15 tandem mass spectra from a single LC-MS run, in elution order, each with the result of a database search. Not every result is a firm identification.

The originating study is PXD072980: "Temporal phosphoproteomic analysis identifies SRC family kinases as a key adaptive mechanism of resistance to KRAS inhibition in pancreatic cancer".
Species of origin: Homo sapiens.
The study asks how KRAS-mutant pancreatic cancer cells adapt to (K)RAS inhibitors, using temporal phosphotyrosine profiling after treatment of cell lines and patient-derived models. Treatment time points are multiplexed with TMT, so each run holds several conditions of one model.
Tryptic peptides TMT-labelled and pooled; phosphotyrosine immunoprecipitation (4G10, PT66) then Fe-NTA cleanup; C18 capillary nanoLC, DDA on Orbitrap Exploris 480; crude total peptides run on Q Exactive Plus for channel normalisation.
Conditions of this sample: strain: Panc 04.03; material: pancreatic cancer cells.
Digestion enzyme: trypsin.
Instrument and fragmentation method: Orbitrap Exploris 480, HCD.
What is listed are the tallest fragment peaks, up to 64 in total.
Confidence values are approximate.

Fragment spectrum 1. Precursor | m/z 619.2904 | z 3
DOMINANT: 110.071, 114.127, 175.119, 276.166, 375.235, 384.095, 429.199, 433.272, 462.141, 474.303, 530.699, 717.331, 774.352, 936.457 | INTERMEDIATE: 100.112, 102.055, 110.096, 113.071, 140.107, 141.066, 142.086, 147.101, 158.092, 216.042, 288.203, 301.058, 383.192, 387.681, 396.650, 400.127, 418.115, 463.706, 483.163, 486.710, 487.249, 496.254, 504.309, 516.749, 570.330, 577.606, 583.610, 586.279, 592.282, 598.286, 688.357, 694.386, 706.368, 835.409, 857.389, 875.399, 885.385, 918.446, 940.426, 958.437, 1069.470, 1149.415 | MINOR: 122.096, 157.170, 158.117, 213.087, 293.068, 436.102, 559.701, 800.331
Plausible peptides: unassigned

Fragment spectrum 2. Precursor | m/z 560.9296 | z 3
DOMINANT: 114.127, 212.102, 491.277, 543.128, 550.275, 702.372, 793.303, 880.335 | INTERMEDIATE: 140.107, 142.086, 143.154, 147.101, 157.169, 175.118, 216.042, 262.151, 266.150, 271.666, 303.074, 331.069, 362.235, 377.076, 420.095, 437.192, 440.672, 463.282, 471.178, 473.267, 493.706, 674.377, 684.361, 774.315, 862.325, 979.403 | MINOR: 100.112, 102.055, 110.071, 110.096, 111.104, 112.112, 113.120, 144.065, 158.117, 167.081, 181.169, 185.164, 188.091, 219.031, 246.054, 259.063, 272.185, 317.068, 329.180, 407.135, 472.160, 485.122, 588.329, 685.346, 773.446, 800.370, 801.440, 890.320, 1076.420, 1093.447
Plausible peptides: unidentified

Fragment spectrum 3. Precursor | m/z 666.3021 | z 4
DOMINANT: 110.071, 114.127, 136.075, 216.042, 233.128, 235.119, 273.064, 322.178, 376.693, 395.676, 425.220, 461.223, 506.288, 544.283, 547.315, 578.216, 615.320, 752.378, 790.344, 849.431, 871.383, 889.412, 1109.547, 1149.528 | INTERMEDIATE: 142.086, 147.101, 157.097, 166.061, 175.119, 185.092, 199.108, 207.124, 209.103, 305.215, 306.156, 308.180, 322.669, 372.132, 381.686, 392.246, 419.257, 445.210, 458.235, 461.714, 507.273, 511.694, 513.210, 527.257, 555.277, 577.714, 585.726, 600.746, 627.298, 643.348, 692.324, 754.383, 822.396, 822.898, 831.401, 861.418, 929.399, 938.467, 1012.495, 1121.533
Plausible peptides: {"(tmtpro)-SNHYDPEEDEEY(ph)YRK(tmtpro)": 0.50, "(tmtpro)-SNHYDPEEDEEYY(ph)RK(tmtpro)": 0.40}
The peaks do not settle the modification site.
Peak labels, taking the likeliest candidate: 110.071 is H immonium, 136.075 is Y immonium, 216.042 is Y(ph) immonium, 305.215 is cleaved tag, 322.178 is b3++, 392.246 is b1, 461.223 is b5++, 506.288 is b2, 513.210 is internal HYDP, 627.298 is y6-H2O++, 643.348 is b3, 871.383 is y10++

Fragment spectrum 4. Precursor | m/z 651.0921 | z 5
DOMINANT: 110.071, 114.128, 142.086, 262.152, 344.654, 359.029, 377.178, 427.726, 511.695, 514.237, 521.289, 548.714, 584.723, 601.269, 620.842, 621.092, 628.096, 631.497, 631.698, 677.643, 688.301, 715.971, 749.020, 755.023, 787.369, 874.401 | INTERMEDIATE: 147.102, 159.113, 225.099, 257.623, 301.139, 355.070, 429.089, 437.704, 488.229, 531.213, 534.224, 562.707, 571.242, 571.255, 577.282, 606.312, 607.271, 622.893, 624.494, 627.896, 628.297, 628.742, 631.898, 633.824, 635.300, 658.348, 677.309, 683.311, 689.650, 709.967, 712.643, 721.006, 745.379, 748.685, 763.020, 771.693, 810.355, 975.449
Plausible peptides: {"(tmtpro)-SEHSHS(ph)TTLPRDY(ph)STLTSVSSHDSR": 0.30, "(tmtpro)-SEHSHSTT(ph)LPRDY(ph)STLTSVSSHDSR": 0.20, "(tmtpro)-SEHSHST(ph)TLPRDY(ph)STLTSVSSHDSR": 0.20}
The peaks do not settle the modification site.
Peak labels, taking the likeliest candidate: 110.071 is H immonium, 225.099 is internal HS, 257.623 is y4++, 262.152 is y2, 301.139 is y5++, 344.654 is y6++, 377.178 is y3, 437.704 is y8++, 488.229 is y9++, 514.237 is y4, 521.289 is b2, 577.282 is b8-H3PO4++, 601.269 is y5, 631.497 is parent-H3PO4^5, 631.698 is parent-H3PO4^5 isotope, 631.898 is parent-H3PO4^5 2nd isotope, 633.824 is b9-H3PO4++, 658.348 is b3, 688.301 is y6, 745.379 is b4, 787.369 is y7, 874.401 is y8, 975.449 is y9

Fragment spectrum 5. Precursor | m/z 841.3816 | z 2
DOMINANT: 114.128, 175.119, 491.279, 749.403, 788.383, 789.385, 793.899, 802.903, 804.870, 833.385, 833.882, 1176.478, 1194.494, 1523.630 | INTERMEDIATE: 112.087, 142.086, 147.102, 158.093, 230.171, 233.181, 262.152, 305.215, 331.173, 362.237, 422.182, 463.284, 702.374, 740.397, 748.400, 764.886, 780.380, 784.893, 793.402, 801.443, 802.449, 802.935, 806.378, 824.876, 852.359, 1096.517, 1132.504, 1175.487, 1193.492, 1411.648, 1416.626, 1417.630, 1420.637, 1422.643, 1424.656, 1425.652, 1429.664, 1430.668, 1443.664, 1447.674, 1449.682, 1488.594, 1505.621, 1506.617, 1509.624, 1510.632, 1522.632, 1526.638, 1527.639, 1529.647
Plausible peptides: {"(tmtpro)-GVVEY(ph)EAQC(cam)SR": 0.60}
Peak labels: 112.087 is R-NH3 immonium, 158.093 is y1-NH3, 175.119 is y1, 262.152 is y2, 305.215 is cleaved tag, 362.237 is b1, 422.182 is y3

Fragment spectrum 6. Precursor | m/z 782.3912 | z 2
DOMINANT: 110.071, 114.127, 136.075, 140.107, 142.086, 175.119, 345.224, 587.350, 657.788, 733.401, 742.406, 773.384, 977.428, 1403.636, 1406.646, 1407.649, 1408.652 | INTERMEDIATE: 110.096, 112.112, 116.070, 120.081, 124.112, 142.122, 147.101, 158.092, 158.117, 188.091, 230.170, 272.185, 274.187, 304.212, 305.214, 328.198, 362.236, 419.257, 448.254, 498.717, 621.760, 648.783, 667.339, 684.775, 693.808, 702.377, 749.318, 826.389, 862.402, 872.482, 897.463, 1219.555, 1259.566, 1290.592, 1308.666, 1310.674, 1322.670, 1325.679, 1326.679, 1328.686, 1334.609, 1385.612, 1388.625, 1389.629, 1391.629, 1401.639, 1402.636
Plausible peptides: {"(tmtpro)-GSY(ph)GLDLEAVR": 0.99}
Elemental formula: C59[13C]7H108N15[15N]2O24P | Intensity explained: 32% | Order not fixed by the main ion series: S2-Y3, L7-E8
Peak labels: 136.075 is Y immonium, 158.092 is y1-NH3, 175.119 is y1, 274.187 is y2, 305.214 is cleaved tag, 328.198 is y3-NH3, 345.224 is y3, 362.236 is b1, 587.350 is y5, 702.377 is y6, 733.401 is parent-H3PO4++, 749.318 is b4, 773.384 is parent-H2O++, 862.402 is b5, 872.482 is y8, 977.428 is b6, 1219.555 is b8, 1290.592 is b9

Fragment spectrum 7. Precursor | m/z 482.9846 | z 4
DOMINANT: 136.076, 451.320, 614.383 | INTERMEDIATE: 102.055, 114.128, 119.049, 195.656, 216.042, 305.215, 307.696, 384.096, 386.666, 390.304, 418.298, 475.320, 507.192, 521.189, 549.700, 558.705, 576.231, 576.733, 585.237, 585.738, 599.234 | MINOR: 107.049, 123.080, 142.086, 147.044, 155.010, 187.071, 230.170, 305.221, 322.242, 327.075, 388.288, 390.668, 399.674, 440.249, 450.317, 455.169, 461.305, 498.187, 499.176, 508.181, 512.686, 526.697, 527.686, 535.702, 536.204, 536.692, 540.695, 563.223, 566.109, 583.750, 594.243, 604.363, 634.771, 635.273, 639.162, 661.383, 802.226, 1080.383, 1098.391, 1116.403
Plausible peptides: unassigned

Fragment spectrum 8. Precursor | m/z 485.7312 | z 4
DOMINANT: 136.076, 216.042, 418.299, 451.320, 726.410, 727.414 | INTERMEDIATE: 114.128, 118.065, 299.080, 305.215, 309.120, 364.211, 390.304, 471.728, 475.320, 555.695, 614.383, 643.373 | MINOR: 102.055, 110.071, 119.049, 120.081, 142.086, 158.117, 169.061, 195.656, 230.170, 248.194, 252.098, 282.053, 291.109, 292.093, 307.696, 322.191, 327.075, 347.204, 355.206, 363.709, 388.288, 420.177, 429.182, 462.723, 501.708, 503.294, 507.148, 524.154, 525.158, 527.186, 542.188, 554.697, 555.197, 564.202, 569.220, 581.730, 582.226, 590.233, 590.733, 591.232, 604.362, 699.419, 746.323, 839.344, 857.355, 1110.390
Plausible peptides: not identified

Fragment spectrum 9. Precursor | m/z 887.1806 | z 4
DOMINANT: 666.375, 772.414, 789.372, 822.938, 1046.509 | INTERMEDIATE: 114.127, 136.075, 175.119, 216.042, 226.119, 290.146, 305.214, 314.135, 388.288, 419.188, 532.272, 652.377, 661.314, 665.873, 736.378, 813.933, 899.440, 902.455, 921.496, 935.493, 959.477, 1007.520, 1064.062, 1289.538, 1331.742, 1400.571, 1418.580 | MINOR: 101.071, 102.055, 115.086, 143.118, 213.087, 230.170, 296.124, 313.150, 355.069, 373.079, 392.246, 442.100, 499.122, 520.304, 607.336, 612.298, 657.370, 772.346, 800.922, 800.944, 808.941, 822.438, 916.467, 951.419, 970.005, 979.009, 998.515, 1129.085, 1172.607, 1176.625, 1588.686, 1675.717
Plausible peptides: no confident match

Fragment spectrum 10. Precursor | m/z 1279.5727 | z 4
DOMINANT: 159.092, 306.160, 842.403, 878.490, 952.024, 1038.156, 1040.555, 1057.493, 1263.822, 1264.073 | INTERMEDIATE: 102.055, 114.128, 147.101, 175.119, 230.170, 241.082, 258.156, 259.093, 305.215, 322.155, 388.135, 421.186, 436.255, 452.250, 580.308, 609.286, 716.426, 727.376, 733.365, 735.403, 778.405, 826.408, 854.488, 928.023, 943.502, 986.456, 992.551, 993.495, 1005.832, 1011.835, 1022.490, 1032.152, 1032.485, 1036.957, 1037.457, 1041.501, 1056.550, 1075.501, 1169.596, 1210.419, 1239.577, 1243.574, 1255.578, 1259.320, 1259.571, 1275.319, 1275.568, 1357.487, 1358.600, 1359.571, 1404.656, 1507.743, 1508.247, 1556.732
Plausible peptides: {"(tmtpro)-M(ox)AGFDGSAWDEEEEEPPDHQY(ph)YNDFPGK(tmtpro)EPPLGGVVDMR": 0.45, "(tmtpro)-M(ox)AGFDGSAWDEEEEEPPDHQYY(ph)NDFPGK(tmtpro)EPPLGGVVDMR": 0.45}
The peaks do not settle the modification site.
Peak labels, taking the likeliest candidate: 102.055 is E immonium, 159.092 is W immonium, 175.119 is y1, 241.082 is internal EE-H2O, 259.093 is internal EE, 305.215 is cleaved tag, 306.160 is y2, 388.135 is internal EEE, 421.186 is y3, 452.250 is b1, 580.308 is b3, 716.426 is internal PGK(tmtpro)E, 727.376 is b4, 733.365 is y7, 778.405 is b5-CH4SO, 842.403 is b5, 878.490 is y14++, 943.502 is y9, 952.024 is y15++, 986.456 is b7, 993.495 is b8-CH4SO, 1038.156 is y24+++, 1040.555 is y10, 1057.493 is b8, 1169.596 is y11, 1243.574 is b9, 1275.319 is parent-NH3++++, 1275.568 is parent-NH3++++ isotope, 1358.600 is b10, 1556.732 is y24++

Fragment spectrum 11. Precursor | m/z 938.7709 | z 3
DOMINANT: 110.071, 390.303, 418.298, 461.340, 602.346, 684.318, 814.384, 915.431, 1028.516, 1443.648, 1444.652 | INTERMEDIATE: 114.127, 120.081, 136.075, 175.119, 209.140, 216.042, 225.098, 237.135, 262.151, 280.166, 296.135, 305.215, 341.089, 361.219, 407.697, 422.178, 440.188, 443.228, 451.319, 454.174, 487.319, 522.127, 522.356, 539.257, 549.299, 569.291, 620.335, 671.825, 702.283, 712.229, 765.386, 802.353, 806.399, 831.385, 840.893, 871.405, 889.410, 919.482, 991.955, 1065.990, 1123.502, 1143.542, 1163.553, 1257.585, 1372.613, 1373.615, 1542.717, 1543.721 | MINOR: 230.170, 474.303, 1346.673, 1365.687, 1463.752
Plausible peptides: none found

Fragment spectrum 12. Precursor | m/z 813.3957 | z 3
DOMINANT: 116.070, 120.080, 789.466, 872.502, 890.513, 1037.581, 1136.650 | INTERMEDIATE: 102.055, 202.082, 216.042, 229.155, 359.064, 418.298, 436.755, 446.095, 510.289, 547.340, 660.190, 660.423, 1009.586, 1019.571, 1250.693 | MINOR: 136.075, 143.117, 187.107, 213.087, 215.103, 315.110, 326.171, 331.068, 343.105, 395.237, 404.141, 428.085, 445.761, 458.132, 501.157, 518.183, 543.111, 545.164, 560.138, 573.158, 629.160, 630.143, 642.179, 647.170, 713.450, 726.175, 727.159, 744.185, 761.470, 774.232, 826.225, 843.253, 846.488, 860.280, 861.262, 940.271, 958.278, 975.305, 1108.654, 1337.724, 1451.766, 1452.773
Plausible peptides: {"(tmtpro)-LELETFVNSNSDY(ph)VDVLP": 0.85, "(tmtpro)-LELETFVNSNS(ph)DYVDVLP": 0.15}
The peaks do not settle the modification site.
Elemental formula: C100[13C]7H166N21[15N]2O39P | Intensity explained: 84% | Order not fixed by the main ion series: S11-V16
Peak labels, taking the likeliest candidate: 102.055 is E immonium, 116.070 is y1, 120.080 is F immonium, 136.075 is Y immonium, 187.107 is internal VD-CO, 202.082 is internal NS, 215.103 is internal VD, 216.042 is Y(ph) immonium, 229.155 is y2, 315.110 is internal Y(ph)V-CO, 331.068 is internal DY(ph)-CO, 343.105 is internal Y(ph)V, 359.064 is internal DY(ph), 404.141 is internal SNSD, 418.298 is b1, 428.085 is internal SDY(ph)-H2O, 446.095 is internal SDY(ph), 458.132 is internal DY(ph)V, 545.164 is internal SDY(ph)V, 547.340 is b2, 560.138 is internal NSDY(ph), 573.158 is internal DY(ph)VD, 660.423 is b3, 761.470 is a4, 789.466 is b4, 872.502 is b5-H2O, 890.513 is b5, 1009.586 is a6, 1019.571 is b6-H2O, 1037.581 is b6, 1108.654 is a7, 1136.650 is b7, 1250.693 is b8, 1337.724 is b9, 1451.766 is b10, 1452.773 is b10 isotope

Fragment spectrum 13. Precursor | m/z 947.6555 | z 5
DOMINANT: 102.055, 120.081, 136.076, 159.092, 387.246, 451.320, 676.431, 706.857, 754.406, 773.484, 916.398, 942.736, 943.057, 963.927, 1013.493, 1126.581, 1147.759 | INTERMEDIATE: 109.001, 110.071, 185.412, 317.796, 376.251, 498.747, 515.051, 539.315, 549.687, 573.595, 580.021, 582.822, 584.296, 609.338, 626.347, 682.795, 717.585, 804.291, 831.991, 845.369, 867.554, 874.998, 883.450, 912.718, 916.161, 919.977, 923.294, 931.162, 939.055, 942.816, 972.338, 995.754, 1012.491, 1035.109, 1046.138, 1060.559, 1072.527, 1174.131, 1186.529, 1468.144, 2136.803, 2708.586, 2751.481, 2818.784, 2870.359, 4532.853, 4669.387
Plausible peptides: {"(tmtpro)-AYSQEEITQGFEETGDTLYAPY(ph)STHFQLQNQPPQK(tmtpro)": 0.35, "(tmtpro)-AYSQEEITQGFEETGDTLY(ph)APYSTHFQLQNQPPQK(tmtpro)": 0.30, "(tmtpro)-AYSQEEIT(ph)QGFEETGDTLYAPYSTHFQLQNQPPQK(tmtpro)": 0.10}
The peaks do not settle the modification site.
Peak labels, taking the likeliest candidate: 102.055 is E immonium, 110.071 is H immonium, 120.081 is F immonium, 136.076 is Y immonium, 376.251 is b1, 387.246 is y4++, 451.320 is y1, 539.315 is b2, 626.347 is b3, 676.431 is y3, 754.406 is b4, 773.484 is y4, 883.450 is b5, 1012.491 is b6

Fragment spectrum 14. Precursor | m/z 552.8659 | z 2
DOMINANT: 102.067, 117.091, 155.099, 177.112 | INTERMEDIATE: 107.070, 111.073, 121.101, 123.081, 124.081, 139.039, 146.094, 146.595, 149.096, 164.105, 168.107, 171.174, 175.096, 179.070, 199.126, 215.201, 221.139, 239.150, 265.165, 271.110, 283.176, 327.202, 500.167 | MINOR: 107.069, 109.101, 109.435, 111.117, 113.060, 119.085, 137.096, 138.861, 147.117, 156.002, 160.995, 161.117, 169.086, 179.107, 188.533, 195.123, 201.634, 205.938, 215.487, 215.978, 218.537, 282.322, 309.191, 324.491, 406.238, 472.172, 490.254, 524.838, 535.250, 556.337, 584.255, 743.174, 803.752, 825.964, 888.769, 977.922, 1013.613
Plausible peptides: unidentified

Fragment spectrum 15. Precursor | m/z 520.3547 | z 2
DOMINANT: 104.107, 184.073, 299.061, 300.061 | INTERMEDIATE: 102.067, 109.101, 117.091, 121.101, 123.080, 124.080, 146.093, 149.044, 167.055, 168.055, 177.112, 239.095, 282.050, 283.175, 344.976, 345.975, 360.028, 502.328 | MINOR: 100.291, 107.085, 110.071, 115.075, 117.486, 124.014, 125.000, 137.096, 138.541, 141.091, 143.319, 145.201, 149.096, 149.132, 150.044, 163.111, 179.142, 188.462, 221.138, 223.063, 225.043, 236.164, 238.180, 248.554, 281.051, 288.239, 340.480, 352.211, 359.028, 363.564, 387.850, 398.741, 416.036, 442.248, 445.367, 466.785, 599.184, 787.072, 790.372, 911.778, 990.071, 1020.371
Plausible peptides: not identified